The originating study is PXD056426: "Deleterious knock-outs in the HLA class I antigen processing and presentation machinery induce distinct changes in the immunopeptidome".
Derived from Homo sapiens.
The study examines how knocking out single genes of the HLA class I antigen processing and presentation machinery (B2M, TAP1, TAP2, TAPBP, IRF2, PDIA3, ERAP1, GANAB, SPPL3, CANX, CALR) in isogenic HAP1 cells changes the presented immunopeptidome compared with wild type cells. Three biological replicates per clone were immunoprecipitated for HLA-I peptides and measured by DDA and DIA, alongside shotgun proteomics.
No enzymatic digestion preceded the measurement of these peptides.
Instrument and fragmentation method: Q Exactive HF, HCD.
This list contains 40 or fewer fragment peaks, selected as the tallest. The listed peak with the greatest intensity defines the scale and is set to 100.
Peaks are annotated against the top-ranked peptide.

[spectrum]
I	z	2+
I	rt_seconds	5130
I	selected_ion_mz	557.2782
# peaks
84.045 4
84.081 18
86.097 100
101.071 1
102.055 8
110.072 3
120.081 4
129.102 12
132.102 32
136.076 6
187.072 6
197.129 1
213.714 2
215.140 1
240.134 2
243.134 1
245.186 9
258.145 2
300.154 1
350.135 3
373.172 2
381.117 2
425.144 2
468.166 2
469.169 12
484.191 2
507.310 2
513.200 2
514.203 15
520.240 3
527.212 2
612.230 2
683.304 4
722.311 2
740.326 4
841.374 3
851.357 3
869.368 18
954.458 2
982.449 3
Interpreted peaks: {"84.045": "E-H2O immonium", "84.081": "K-NH3 immonium", "86.097": "L/I immonium", "102.055": "E immonium", "120.081": "F immonium", "132.102": "y1", "136.076": "Y immonium", "187.072": "int(GE)", "215.140": "int(EI-CO)", "240.134": "b2-H2O", "243.134": "int(EI)", "245.186": "y2", "258.145": "b2", "300.154": "int(GEI)", "350.135": "int(YGE)", "373.172": "b3", "520.240": "b4", "683.304": "b5", "722.311": "b6-H2O", "740.326": "b6", "841.374": "a7", "851.357": "b7-H2O", "869.368": "b7", "954.458": "a8", "982.449": "b8"}
Call: KEDFYGEIL
Probability: 0.99
Other possibilities: nothing close
Chemical formula: C52H76N10O17
Calculated mass: 1112.5390 Da
Error: +2.6 ppm
Cleavages seen: 7 of 8
From protein: Riboflavin kinase (RFK, Q969G6)
Protein positions: 87-95
Residues whose order the peaks leave open: K1-E2